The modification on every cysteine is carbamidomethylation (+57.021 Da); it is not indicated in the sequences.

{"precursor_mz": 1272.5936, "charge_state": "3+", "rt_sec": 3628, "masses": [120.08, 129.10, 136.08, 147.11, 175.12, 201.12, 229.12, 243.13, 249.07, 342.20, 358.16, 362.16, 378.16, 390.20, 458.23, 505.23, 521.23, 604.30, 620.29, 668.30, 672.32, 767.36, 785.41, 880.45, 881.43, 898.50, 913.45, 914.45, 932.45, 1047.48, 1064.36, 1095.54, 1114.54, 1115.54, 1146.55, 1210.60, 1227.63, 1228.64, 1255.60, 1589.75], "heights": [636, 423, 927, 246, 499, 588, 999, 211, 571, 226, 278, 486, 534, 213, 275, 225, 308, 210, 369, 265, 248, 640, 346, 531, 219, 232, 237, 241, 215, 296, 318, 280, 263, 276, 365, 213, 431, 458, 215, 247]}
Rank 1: IGEGQQHHLGGAKQVRPEHPAETEYDSLYPEDDL
Estimated probability: 60%
Measured neutral mass: 3814.759 Da
Peak identities: 136.08 is Y immonium; 229.12 is y2-18; 362.16 is y3; 1114.54 is b11; 1115.54 is b11+i

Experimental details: The origin of the sample is Homo sapiens. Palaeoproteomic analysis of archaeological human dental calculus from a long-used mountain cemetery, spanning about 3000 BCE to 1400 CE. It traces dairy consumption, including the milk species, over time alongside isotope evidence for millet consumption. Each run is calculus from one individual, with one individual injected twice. Protein cleavage by trypsin. Measurements were performed with Q Exactive HF as the instrument.